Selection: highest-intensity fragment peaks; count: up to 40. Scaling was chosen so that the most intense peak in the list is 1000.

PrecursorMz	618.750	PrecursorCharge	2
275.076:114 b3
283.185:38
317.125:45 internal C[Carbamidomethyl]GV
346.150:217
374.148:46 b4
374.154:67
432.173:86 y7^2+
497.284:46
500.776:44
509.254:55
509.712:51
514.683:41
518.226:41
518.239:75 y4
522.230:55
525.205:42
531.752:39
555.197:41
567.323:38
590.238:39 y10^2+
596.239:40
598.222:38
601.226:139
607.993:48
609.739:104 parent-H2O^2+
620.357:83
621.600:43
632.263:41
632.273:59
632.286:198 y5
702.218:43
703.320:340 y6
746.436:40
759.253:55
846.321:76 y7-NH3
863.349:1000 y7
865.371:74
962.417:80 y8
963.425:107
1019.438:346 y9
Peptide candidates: {"GC[Carbamidomethyl]GVC[Carbamidomethyl]ANNC[Carbamidomethyl]PK": 0.99}
Molecular formula: C46H77N17O17S3
Explained intensity: 61%
Source protein: Ion-translocating oxidoreductase complex subunit B (NEF87_002420, A0ABY6HRK4)
Position in protein: 92-102

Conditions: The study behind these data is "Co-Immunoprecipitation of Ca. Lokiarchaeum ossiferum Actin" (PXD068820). The sample was taken from Candidatus Lokiarchaeum ossiferum. Sample conditions: material: formaldehyde-crosslinked cell lysate; treatment: anti-Lokiactin antibody pull-down; extract: immunoprecipitation, on-bead digest. Digestion enzyme: trypsin. MS used: timsTOF HT.